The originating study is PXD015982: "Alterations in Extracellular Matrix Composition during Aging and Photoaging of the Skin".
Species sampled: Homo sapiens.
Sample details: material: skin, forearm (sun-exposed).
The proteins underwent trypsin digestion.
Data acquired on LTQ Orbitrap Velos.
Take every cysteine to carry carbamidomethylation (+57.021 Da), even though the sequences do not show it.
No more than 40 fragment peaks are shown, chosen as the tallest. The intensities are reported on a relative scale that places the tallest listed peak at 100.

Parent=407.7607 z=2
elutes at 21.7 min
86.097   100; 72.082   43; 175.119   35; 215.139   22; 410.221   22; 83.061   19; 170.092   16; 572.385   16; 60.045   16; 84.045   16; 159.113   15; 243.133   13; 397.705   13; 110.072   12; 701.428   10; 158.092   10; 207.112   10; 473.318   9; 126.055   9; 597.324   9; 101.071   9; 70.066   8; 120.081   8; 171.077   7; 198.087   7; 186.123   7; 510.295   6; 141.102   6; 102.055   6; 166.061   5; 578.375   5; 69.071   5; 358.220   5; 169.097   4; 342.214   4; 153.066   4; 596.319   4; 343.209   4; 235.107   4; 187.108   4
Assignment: LEVIKGR, probability 0.90
Chemical formula: C36H67N11O10
Calculated mass: 813.5072 Da
Intensity explained: 56%
Organism: Homo sapiens
Observed mass: 813.507 Da
Peak identities:
imm. V 72.082
imm. E-H2O 84.045
imm. L/I 86.097
imm. E 102.055
y1-NH3 158.092
y1 175.119
int KG 186.123
a2 215.139
b2 243.133
y6-H2O^2+ 342.214
y3-NH3 343.209
y4 473.318
y5 572.385
y6 701.428